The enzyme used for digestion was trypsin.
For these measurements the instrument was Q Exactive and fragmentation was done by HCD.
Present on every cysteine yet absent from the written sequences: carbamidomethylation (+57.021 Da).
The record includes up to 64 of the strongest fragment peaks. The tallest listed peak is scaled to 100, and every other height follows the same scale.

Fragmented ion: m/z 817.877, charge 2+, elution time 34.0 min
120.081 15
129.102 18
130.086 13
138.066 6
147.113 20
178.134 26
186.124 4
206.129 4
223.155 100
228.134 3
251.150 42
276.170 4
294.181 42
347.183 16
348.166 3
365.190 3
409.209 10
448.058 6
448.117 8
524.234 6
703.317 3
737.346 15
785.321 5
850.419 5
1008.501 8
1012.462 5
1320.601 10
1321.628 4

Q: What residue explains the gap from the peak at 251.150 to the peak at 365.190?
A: The interval measures 114.040 and matches asparagine (N), residue mass 114.043.

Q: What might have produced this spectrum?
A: HINM[Oxidation]DGTINVDDFK
Reliability: 99%

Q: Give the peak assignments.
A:
  120.081 Imm-F
  129.102 y1-H2O
  130.086 y1-NH3
  147.113 y1
  223.155 a2
  228.134 internal IN
  251.150 b2
  276.170 y2-H2O
  294.181 y2
  347.183 b3-H2O
  348.166 b3-NH3
  365.190 b3
  409.209 y3
  524.234 y4
  737.346 y6
  785.321 b7
  850.419 y7
  1008.501 y9
  1012.462 b9
  1320.601 y12-CH4SO

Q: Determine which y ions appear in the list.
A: y1, y2, y3, y4, y6, y7 and y9.

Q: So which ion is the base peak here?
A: m/z: 223.155 | Ion: a2 | Description: the first 2 residues (HI), charge 1+, minus CO

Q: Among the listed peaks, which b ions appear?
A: b2, b3, b7 and b9.